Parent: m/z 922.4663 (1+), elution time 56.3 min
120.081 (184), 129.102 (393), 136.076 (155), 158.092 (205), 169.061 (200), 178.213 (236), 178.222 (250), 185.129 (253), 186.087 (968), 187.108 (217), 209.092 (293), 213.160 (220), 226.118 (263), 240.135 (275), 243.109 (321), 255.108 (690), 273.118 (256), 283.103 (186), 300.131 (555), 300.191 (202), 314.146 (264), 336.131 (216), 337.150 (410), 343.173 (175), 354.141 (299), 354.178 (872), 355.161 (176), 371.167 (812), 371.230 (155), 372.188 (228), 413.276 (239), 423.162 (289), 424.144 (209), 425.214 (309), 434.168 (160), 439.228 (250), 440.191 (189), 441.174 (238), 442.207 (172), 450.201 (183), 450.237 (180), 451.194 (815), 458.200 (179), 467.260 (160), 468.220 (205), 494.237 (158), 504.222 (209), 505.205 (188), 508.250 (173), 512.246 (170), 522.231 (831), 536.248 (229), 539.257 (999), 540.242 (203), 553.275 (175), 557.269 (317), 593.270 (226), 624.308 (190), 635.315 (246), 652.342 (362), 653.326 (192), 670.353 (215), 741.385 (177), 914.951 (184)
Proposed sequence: GQNASVLAY
Confidence in the match: 99%
Could also be: none found
Molecular formula: C40H63N11O14 | Calculated mass: 921.4556 Da | Precursor mass error: +3.7 ppm | Matched intensity: 42% | Cleavages seen: 7 of 8 | Protein's organism: Homo sapiens | Order not shown by the fragments: G1-Q2
Peak identities:
* 136.076 = imm Y
* 158.092 = a2
* 186.087 = b2
* 255.108 = int. NAS-18
* 273.118 = int. NAS
* 300.131 = b3
* 300.191 = int. SVL
* 314.146 = int. QNA
* 343.173 = a4
* 354.141 = b4-17
* 371.167 = b4
* 371.230 = int. ASVL
* 372.188 = int. NASV
* 440.191 = b5-18
* 441.174 = b5-17
* 458.200 = b5
* 539.257 = b6-18
* 540.242 = b6-17
* 557.269 = b6
* 652.342 = b7-18
* 653.326 = b7-17
* 670.353 = b7
* 741.385 = b8

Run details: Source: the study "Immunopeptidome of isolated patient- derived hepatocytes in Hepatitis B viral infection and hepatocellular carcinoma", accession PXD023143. Sample: Homo sapiens. Digestion enzyme: none used. The instrument was Orbitrap Fusion Lumos, and the fragmentation method was HCD.